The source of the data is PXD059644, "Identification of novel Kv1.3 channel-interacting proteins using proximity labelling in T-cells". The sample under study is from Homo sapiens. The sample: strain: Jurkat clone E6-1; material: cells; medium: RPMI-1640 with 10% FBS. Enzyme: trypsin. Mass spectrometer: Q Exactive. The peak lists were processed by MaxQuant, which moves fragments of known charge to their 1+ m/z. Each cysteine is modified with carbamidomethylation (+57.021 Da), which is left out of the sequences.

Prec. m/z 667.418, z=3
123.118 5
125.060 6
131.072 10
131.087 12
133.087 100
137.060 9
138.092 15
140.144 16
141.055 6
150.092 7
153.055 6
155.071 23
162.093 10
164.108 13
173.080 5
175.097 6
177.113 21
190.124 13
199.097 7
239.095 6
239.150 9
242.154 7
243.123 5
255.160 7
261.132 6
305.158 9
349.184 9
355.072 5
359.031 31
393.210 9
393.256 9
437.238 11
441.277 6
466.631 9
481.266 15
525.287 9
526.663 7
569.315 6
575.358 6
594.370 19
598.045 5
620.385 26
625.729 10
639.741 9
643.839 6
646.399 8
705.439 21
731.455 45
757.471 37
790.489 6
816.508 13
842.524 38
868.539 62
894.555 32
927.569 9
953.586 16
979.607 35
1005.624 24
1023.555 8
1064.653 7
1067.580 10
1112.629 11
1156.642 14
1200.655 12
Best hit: AGLLALLGPAGRVGARVRPR
Conf.: 0.60
Alternatives: none in contention
Precursor neutral mass: 1999.232 Da
What each peak is:
123.118 5 unassigned
125.060 6 unassigned
131.072 10 unassigned
131.087 12 unassigned
133.087 100 unassigned
137.060 9 unassigned
138.092 15 unassigned
140.144 16 unassigned
141.055 6 unassigned
150.092 7 unassigned
153.055 6 unassigned
155.071 23 unassigned
162.093 10 unassigned
164.108 13 unassigned
173.080 5 unassigned
175.097 6 unassigned
177.113 21 unassigned
190.124 13 unassigned
199.097 7 unassigned
239.095 6 unassigned
239.150 9 unassigned
242.154 7 b3+
243.123 5 unassigned
255.160 7 unassigned
261.132 6 unassigned
305.158 9 unassigned
349.184 9 unassigned
355.072 5 unassigned
359.031 31 unassigned
393.210 9 unassigned
393.256 9 unassigned
437.238 11 unassigned
441.277 6 unassigned
466.631 9 unassigned
481.266 15 unassigned
525.287 9 unassigned
526.663 7 unassigned
569.315 6 unassigned
575.358 6 unassigned
594.370 19 unassigned
598.045 5 unassigned
620.385 26 unassigned
625.729 10 unassigned
639.741 9 unassigned
643.839 6 unassigned
646.399 8 y12++
705.439 21 unassigned
731.455 45 y14++
757.471 37 unassigned
790.489 6 unassigned
816.508 13 unassigned
842.524 38 unassigned
868.539 62 unassigned
894.555 32 unassigned
927.569 9 unassigned
953.586 16 unassigned
979.607 35 unassigned
1005.624 24 unassigned
1023.555 8 unassigned
1064.653 7 unassigned
1067.580 10 unassigned
1112.629 11 unassigned
1156.642 14 unassigned
1200.655 12 unassigned